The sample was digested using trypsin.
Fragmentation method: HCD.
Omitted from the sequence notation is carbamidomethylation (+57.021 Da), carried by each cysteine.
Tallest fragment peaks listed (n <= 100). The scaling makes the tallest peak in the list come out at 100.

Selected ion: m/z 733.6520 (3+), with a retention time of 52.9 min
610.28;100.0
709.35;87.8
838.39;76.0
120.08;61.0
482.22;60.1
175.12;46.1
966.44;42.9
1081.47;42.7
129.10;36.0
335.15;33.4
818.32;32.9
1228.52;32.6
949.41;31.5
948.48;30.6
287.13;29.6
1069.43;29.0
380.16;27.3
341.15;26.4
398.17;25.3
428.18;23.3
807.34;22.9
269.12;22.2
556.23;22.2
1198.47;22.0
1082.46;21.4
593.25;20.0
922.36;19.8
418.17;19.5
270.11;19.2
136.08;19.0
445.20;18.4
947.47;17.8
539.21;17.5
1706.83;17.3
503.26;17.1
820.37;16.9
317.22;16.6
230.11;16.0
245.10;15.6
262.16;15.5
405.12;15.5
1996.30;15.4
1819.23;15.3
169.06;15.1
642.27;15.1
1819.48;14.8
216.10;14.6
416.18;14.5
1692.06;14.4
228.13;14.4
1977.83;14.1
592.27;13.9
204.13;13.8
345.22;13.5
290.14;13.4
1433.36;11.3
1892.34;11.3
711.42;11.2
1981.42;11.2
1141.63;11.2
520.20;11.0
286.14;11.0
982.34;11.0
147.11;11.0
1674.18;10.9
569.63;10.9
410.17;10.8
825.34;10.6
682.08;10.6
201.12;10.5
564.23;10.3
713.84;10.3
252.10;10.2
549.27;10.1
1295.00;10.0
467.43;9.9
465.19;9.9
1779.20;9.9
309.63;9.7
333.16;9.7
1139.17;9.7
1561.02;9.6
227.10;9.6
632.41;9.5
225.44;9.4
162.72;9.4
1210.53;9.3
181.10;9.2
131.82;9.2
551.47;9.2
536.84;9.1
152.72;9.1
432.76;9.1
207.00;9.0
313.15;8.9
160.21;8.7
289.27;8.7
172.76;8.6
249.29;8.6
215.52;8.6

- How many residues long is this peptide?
  Number of residues: 18.

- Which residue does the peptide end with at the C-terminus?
  Arginine, written R.

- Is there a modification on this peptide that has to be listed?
  No, nothing to report.

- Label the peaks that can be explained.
  175.12 = y1 +R; 335.15 = y2 +C; 482.22 = y3 +F; 610.28 = y4 +Q; 709.35 = y5 +V; 838.39 = y6 +E; 966.44 = y7 +Q; 1081.47 = y8 +D; 1228.52 = y9 +F; 416.18 = b4; 642.27 = b6 +PE; 465.19 = y3-NH3; 592.27 = y4-H2O; 593.25 = y4-NH3; 820.37 = y6-H2O; 949.41 = y7-NH3; 1210.53 = y9-H2O; 169.06 = b2-H2O; 270.11 = b3-H2O; 398.17 = b4-H2O; 825.34 = b8-H2O; 216.10 = internal SQ; 227.10 = internal PE; 228.13 = internal VQ; 230.11 = internal TQ; 269.12 = internal GTQ-H2O; 287.13 = internal GTQ; 341.15 = internal PEN; 428.18 = internal PENS; 520.20 = internal FDQE; 556.23 = internal PENSQ; 120.08 = immonium F

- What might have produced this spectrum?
  EGTQPENSQFDQEVQFCR (confidence 99%)

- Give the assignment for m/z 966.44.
  m/z 966.44: y7, the last 7 residues (QEVQFCR), charge 1+.

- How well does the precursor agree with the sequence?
  From the calculated m/z, 733.6518, an error of +0.3 ppm follows.